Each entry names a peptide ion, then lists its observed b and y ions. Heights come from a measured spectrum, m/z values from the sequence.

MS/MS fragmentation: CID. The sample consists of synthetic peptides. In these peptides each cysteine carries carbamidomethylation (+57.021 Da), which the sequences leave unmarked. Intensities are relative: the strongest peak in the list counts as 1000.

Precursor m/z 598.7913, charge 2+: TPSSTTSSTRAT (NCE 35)
(199.108,100) = b2+
(286.140,20) = b3+
(347.204,30) = y3+
(373.172,40) = b4+
(448.251,210) = y4+
(456.225,120) = y9++
(474.219,120) = b5+
(503.744,400) = b10++
(535.283,200) = y5+
(539.262,1000) = b11++
(548.267,710) = y11++
(575.267,150) = b6+
(622.315,540) = y6+
(662.299,20) = b7+
(723.363,570) = y7+
(824.411,370) = y8+
(911.443,270) = y9+
(998.475,500) = y10+
(1006.480,40) = b10+
(1077.517,40) = b11+

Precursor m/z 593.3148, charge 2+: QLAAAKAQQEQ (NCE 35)
(242.150,270) = b2+
(276.119,240) = y2+
(313.187,250) = b3+
(366.188,80) = y6++
(384.224,180) = b4+
(401.706,20) = y7++
(404.178,440) = y3+
(437.225,160) = y8++
(455.261,260) = b5+
(455.759,100) = b9++
(472.743,340) = y9++
(520.280,260) = b10++
(529.285,140) = y10++
(532.236,250) = y4+
(583.356,270) = b6+
(603.273,520) = y5+
(654.393,150) = b7+
(731.368,970) = y6+
(782.452,370) = b8+
(802.405,950) = y7+
(873.442,580) = y8+
(910.510,440) = b9+
(944.480,1000) = y9+
(1039.553,630) = b10+
(1057.564,20) = y10+

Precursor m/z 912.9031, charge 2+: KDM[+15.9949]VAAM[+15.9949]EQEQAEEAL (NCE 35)
(332.182,20) = y3+
(391.165,20) = b3+
(454.696,20) = b8++
(461.224,30) = y4+
(490.233,80) = b4+
(518.726,20) = b9++
(532.261,50) = y5+
(561.270,150) = b5+
(583.247,30) = b10++
(632.307,150) = b6+
(647.276,30) = b11++
(660.320,80) = y6+
(682.795,40) = b12++
(747.316,150) = b13++
(779.343,140) = b7+
(789.362,260) = y7+
(811.837,700) = b14++
(847.356,1000) = b15++
(1036.444,150) = b9+
(1046.464,90) = y9+
(1165.486,170) = b10+
(1193.499,90) = y10+
(1264.536,90) = y11+
(1293.545,150) = b11+
(1335.573,80) = y12+
(1364.582,170) = b12+
(1434.642,20) = y13+
(1493.625,130) = b13+
(1581.677,20) = y14+
(1622.667,10) = b14+

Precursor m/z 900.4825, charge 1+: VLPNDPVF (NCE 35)
(362.207,60) = y3+
(477.234,30) = y4+
(539.282,60) = b5+
(688.330,1000) = y6+
(735.404,110) = b7+